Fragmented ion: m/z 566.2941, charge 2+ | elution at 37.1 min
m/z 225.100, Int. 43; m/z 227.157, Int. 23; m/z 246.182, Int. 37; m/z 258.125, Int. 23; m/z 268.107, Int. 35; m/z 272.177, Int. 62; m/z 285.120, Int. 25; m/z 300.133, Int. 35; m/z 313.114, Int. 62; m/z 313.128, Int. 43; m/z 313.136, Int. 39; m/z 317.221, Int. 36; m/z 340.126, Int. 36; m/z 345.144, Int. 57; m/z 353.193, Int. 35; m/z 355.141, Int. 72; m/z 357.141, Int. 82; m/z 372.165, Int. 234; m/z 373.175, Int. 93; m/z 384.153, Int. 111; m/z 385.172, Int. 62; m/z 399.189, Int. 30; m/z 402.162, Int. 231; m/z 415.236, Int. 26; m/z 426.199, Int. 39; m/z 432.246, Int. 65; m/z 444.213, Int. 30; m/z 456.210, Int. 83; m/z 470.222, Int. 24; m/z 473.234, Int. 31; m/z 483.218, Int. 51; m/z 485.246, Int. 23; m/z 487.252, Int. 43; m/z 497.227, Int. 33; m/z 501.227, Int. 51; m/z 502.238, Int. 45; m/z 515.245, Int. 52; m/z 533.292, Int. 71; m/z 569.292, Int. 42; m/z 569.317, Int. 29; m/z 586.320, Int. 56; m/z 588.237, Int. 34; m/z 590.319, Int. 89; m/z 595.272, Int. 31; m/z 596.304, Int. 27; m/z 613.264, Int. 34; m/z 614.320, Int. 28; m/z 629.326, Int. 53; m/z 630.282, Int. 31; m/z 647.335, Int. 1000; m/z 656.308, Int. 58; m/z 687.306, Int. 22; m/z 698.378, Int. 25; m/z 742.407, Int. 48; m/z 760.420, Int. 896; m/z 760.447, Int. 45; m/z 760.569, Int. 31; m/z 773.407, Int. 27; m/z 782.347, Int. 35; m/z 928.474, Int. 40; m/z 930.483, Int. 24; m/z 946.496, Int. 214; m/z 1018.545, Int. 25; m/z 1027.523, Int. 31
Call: NAWIGGTDAVK - 0.99
PTMs: none | Elemental formula: C50H78N14O16 | Theoretical neutral mass: 1130.5720 Da | Precursor error: +1.4 ppm | Backbone bonds with an ion: 8 of 10 | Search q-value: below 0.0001
Fragment matches:
y7: 647.335
y8: 760.420
b3: 372.165
y9: 946.496
y6: 590.319
b3-NH3: 355.141
y5: 533.292
y4: 432.246
y7-H2O: 629.326
y8-H2O: 742.407
y9-H2O: 928.474
y2: 246.182
y3: 317.221
int AW: 258.125
b4: 485.246

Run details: Protease for the digest: trypsin. Instrument used: timsTOF Pro.